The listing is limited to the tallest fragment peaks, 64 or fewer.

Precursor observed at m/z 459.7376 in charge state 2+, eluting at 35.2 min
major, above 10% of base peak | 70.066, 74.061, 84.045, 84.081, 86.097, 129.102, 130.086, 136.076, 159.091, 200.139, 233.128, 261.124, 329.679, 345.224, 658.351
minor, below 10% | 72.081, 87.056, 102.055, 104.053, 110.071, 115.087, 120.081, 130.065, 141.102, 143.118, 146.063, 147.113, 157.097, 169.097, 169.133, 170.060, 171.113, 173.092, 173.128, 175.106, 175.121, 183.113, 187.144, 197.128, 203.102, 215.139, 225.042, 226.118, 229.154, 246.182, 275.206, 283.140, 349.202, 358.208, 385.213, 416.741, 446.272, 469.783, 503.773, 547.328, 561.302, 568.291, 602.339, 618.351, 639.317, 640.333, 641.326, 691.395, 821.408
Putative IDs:
* PYPTDVAR: 95%
Chemical formula: C41H63N11O13 | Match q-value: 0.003 | Precursor neutral mass: 917.461 Da | Termini: one end was not made by the enzyme | Order taken from the database: T4-D5, V6-A7
Matched peaks: imm(P) 70.066; imm(V) 72.081; imm(T) 74.061; imm(Y) 136.076; int. VA-CO 143.118; int. VA 171.113; y1 175.121; a2 233.128; b2 261.124; y6^2+ 329.679; y3 345.224; y5 561.302; y6-NH3 641.326; y6 658.351; y7 821.408

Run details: Sample origin: Mus musculus. Recorded for this sample: strain: NRAS-mutated mouse melanoma cells; material: cultured melanoma cells; medium: HAM F-12 with 10% fetal bovine serum; extract: anti-ARAF immunoprecipitation, on-bead tryptic digest. Proteolysis was carried out with trypsin. Instrument used: Q Exactive HF-X. Fragmentation used: HCD.